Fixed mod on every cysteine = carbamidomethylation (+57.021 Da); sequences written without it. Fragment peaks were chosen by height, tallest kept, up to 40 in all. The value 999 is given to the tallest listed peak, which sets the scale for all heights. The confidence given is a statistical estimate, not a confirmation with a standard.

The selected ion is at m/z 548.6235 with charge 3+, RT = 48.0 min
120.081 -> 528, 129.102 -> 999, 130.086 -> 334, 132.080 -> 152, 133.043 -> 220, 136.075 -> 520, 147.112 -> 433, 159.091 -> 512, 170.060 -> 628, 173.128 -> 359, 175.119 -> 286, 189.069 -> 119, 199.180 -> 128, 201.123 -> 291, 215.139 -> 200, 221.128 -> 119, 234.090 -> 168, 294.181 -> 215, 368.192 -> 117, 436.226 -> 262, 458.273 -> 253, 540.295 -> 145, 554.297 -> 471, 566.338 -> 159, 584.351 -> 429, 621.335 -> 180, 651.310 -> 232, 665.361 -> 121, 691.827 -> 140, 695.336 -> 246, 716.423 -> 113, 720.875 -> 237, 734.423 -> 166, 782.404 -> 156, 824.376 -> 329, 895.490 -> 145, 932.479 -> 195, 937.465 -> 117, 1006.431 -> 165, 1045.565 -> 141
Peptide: WQGNILDYKEHLK
Reliability: probable
Elemental formula: C76H114N20O21; Theoretical neutral mass: 1642.8467 Da; Precursor error: +1.2 ppm; Matched intensity: 33%; Bond coverage: 4 of 12; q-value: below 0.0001; Protein match: ATP-binding cassette sub-family F member 2 (100122186, A0A7M7IVS1); Protein positions: 607-619; Taxon: Nasonia vitripennis; Measured neutral mass: 1642.849 Da
Fragment annotation: 147.112 is y(1)+, 932.479 is y(7)+, 1045.565 is y(8)+, 665.361 is y(11)++, 129.102 is y(1)-H2O+, 130.086 is y(1)-NH3+, 720.875 is y(12)-NH3++, 136.075 is imm(Y), 159.091 is imm(W)

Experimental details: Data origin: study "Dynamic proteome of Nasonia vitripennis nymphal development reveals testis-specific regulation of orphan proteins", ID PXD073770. The sample derives from Nasonia vitripennis. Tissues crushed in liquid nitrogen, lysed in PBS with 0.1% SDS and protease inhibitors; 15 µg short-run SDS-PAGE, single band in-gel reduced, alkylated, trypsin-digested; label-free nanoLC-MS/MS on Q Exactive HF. Digestion: trypsin. MS/MS acquired on Q Exactive HF.